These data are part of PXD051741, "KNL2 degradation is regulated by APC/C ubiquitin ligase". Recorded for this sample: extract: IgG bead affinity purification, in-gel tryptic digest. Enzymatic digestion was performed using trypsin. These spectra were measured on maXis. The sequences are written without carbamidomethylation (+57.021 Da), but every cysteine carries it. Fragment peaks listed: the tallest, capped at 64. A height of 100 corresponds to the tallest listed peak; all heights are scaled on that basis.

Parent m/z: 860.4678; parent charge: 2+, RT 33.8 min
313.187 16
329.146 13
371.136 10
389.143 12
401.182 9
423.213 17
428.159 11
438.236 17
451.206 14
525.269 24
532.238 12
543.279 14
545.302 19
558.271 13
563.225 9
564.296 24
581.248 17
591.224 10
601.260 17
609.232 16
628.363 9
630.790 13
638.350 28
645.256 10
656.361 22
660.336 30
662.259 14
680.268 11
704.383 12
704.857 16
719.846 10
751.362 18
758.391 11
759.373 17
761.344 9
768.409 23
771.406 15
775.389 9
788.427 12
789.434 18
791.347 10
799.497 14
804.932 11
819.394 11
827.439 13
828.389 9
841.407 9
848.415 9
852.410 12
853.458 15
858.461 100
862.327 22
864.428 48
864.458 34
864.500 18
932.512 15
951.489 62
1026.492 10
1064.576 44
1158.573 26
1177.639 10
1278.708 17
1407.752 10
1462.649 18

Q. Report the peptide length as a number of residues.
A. Residues: 14.

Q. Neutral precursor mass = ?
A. 1718.921 Da, the result of (m/z minus 1.00728) times 2.

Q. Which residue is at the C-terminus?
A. Residue: arginine (R).

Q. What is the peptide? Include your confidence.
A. IAQETILYKDEQLR (confident, 99%)

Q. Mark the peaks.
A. {"545.302": "y(4)", "660.336": "y(5)", "788.427": "y(6)", "951.489": "y(7)", "1064.576": "y(8)", "1278.708": "y(10)", "1407.752": "y(11)", "704.383": "y(11)^2", "768.409": "y(12)^2", "313.187": "b(3)", "543.279": "b(5)", "656.361": "b(6)", "932.512": "b(8)", "771.406": "y(6)-NH3", "525.269": "b(5)-H2O", "638.350": "b(6)-H2O", "329.146": "AQE internal"}

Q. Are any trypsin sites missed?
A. 1 found, after K9.

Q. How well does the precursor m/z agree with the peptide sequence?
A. Theory gives m/z 860.4674; the error is then +0.4 ppm.

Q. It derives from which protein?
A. DUF7725 domain-containing protein (Q9FJC2), residues 256 to 269; number of other genes with the same peptide: 2.